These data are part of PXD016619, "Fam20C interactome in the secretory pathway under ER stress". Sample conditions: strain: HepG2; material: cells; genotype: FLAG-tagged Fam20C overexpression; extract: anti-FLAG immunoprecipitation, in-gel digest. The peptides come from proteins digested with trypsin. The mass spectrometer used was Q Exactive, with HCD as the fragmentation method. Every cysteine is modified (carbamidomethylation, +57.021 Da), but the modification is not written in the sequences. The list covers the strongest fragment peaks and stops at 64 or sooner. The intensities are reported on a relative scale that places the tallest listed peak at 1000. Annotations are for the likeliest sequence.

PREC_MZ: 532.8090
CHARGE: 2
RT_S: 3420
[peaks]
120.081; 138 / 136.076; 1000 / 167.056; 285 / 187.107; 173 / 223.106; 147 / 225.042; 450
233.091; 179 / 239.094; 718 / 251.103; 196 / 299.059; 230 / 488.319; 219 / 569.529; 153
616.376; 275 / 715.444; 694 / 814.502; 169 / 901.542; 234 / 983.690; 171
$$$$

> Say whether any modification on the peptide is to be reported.
The answer is no.

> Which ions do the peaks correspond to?
Imm-Y	136.076
int SV	187.107
a2	223.106
b2-H2O	233.091
b2	251.103
y4	488.319
y5	616.376
y6	715.444
y7	814.502
y8	901.542

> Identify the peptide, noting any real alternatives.
YSVVQSLLR
Estimated probability: 99%
Other possibilities: -

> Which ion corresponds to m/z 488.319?
Ion: y4. m/z: 488.319. Corresponds to the last 4 residues (SLLR), charge 1+.